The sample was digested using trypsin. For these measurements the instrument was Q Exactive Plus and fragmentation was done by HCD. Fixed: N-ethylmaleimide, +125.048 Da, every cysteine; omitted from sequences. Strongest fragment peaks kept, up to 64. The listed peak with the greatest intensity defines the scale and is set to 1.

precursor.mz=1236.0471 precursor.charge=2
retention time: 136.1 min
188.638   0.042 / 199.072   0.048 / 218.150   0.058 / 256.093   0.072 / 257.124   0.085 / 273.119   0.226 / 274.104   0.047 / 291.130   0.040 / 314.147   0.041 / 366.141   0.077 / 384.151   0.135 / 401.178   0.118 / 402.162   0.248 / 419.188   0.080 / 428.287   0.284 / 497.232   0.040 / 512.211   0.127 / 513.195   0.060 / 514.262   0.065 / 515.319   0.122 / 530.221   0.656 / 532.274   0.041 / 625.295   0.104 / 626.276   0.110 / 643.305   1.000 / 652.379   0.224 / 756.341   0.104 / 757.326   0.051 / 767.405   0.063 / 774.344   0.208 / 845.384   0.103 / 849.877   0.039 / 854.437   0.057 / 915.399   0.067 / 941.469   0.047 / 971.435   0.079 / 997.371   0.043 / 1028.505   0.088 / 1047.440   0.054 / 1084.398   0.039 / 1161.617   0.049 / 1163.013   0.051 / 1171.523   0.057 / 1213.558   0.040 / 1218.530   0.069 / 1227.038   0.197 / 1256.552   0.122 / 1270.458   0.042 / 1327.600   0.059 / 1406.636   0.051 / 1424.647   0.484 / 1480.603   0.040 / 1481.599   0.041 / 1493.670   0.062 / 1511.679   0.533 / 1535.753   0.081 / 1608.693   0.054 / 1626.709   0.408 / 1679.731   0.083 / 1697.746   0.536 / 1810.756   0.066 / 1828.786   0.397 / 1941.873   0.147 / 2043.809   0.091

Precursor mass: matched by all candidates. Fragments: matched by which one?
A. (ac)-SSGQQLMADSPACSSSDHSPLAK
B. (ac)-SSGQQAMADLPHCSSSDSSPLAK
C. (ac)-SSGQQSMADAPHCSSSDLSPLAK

A ((ac)-SSGQQLMADSPACSSSDHSPLAK).

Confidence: 99%
Annotation: y2 = 218.150; y4 = 428.287; y5 = 515.319; y6 = 652.379; y7 = 767.405; y8 = 854.437; y9 = 941.469; y10 = 1028.505; y11 = 1256.552; y12 = 1327.600; y13 = 1424.647; y14 = 1511.679; y14++ = 756.341; y15 = 1626.709; y16 = 1697.746; y17 = 1828.786; y18 = 1941.873; y18++ = 971.435; y22++ = 1171.523; b3 = 274.104; b4 = 402.162; b5 = 530.221; b6 = 643.305; b7 = 774.344; b8 = 845.384; b10 = 1047.440; b19 = 2043.809; y13-H2O = 1406.636; y14-H2O = 1493.670; y15-H2O = 1608.693; y16-H2O = 1679.731; b2-H2O = 199.072; b3-H2O = 256.093; b4-H2O = 384.151; b5-H2O = 512.211; b5-NH3 = 513.195; b6-H2O = 625.295; b6-NH3 = 626.276; b7-NH3 = 757.326; precursor-H2O++ = 1227.038; int. QQ = 257.124; int. SGQ = 273.119; int. GQQ = 314.147; int. SGQQ = 401.178